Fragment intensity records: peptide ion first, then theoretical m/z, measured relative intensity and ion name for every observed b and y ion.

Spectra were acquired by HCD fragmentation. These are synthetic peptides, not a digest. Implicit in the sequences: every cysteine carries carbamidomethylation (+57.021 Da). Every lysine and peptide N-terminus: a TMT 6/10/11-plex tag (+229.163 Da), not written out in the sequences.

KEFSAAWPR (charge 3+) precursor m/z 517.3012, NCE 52
175.12	100	y1
272.17	53	y2
294.22	10	b1^2+
358.74	50	b2^2+
432.27	33	b3^2+
458.25	7	y3
475.79	45	b4^2+
511.31	8	b5^2+
529.29	9	y4
600.33	7	y5
716.47	6	b2
950.57	7	b4

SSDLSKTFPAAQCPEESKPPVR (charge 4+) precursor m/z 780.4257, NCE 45
175.12	46	y1
186.12	1	y3^2+
274.19	2	y2
317.20	16	b1
371.24	8	y3
404.23	8	b2
413.28	2	y5^2+
456.80	7	y6^2+
468.29	76	y4
519.26	100	b3
521.32	7	y7^2+
538.82	35	b6^2+
585.84	2	y8^2+
589.35	57	b7^2+
632.35	27	b4
634.36	19	y9^2+
662.88	54	b8^2+
711.41	11	b9^2+
714.38	7	y10^2+
719.38	22	b5
746.92	31	b10^2+
782.44	20	b11^2+
813.93	3	y12^2+
825.55	7	y5
846.47	10	b12^2+
867.48	4	y19^3+
897.97	4	y14^2+
912.58	22	y6
926.49	3	b13^2+
1041.63	18	y7
1076.64	5	b6
1170.67	15	y8
1177.68	4	b7
1267.72	57	y9
1324.75	5	b8
1427.75	16	y10
1555.81	4	y11
1626.85	3	y12
1697.88	3	y13
1794.94	6	y14

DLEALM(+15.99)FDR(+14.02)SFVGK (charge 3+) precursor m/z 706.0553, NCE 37
340.22	2	y4^2+
345.20	50	b1
376.28	13	y1
433.30	65	y2
458.28	22	b2
468.80	100	y6^2+
526.31	7	y7^2+
532.37	37	y3
587.32	41	b3
599.84	15	y8^2+
673.36	5	y9^2+
675.85	3	b9^2+
679.43	31	y4
765.42	4	y11^2+
766.47	43	y5
771.45	59	b5
829.94	4	y12^2+
886.48	8	y13^2+
918.48	7	b6
1180.58	5	b8
1740.88	3	b13

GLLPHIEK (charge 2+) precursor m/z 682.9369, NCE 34
287.19	9	b1
374.24	2	b5^2+
376.28	25	y1
378.23	5	y4^2+
400.28	46	b2
426.76	9	y5^2+
483.30	1	y6^2+
505.32	26	y2
513.36	86	b3
610.41	2	b4
618.40	22	y3
747.47	12	b5
755.46	12	y4
852.51	100	y5
860.56	7	b6
965.60	8	y6
989.60	10	b7
1078.68	1	y7

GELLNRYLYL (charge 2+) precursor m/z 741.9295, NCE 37
132.10	6	y1
287.19	24	b1
295.17	62	y2
416.23	76	b2
456.78	100	b6^2+
529.32	91	b3
538.31	41	b7^2+
594.85	65	b8^2+
642.40	85	b4
676.38	53	b9^2+
727.41	9	y5
756.45	29	b5
841.46	15	y6
954.54	18	y7
1067.62	26	y8
1075.61	3	b7
1188.69	6	b8
1196.67	12	y9

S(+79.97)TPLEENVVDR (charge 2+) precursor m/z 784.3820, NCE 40
175.12	100	y1
290.15	10	y2
389.21	6	y3
397.17	13	b1
488.28	6	y4
498.22	2	b2
535.78	2	y9^2+
586.30	1	y10^2+
602.33	23	y5
708.35	6	b4
731.37	19	y6
837.40	5	b5
860.41	9	y7
966.44	3	b6
973.49	5	y8
1070.55	26	y9
1080.48	2	b7
1171.60	6	y10

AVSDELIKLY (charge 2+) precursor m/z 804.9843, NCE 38
301.21	91	b1
400.28	54	b2
487.31	18	b3
602.33	85	b4
654.88	4	y9^2+
657.91	100	b8^2+
731.38	43	b5
765.51	30	y4
844.46	31	b6
878.59	16	y5
1007.63	22	y6
1122.66	6	y7
1209.69	25	y8
1308.76	13	y9

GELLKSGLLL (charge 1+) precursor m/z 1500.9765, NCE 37
287.19	12	b1
416.23	83	b2
502.32	4	y5
529.32	100	b3
642.40	70	b4
859.58	36	y6
972.67	18	y7
999.66	98	b5
1085.75	11	y8
1086.69	35	b6
1143.71	75	b7
1256.80	57	b8
1369.88	20	b9

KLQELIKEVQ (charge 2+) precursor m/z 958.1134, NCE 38
147.08	4	y1
535.85	3	b5^2+
587.43	19	b1
592.39	2	b6^2+
700.51	7	b2
732.45	12	y4
771.02	25	b7^2+
828.57	7	b3
835.54	53	b8^2+
845.53	4	y5
885.08	21	b9^2+
957.61	30	b4
958.61	100	y6
1070.70	11	b5
1087.66	3	y7
1183.78	9	b6
1215.71	3	y8
1328.80	5	y9

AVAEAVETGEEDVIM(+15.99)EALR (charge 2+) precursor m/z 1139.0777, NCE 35
175.12	33	y1
288.20	6	y2
301.21	86	b1
359.24	27	y3
400.28	88	b2
471.31	53	b3
488.28	12	y4
600.36	100	b4
635.32	4	y5
671.39	96	b5
748.40	4	y6
770.46	76	b6
847.47	18	y7
899.50	71	b7
962.50	6	y8
1000.55	31	b8
1057.57	8	b9
1091.54	6	y9
1186.62	16	b10
1220.58	4	y10
1277.60	10	y11
1315.66	31	b11
1378.65	14	y12
1430.68	43	b12
1507.69	16	y13
1529.75	20	b13
1606.76	10	y14
1642.84	14	b14
1677.80	14	y15
1806.84	4	y16
1877.88	8	y17
1918.92	2	b16
1976.95	4	y18

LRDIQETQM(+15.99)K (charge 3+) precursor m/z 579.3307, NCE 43
250.18	13	b2^2+
307.69	100	b3^2+
343.25	10	b1
364.24	11	b4^2+
376.28	86	y1
428.27	47	b5^2+
492.79	52	b6^2+
499.36	6	b2
523.31	11	y2
543.31	41	b7^2+
607.34	22	b8^2+
614.38	21	b3
651.37	3	y3
727.47	11	b4
752.42	2	y4
855.52	8	b5
984.57	13	b6
1085.62	6	b7
1213.67	3	b8
1360.71	3	b9

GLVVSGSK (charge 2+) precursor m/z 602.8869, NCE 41
287.19	47	b1
376.28	27	y1
400.28	96	b2
463.31	15	y2
499.34	100	b3
520.33	35	y3
598.41	55	b4
607.36	85	y4
685.44	22	b5
706.43	58	y5
742.47	8	b6
805.50	24	y6
829.50	7	b7
918.58	7	y7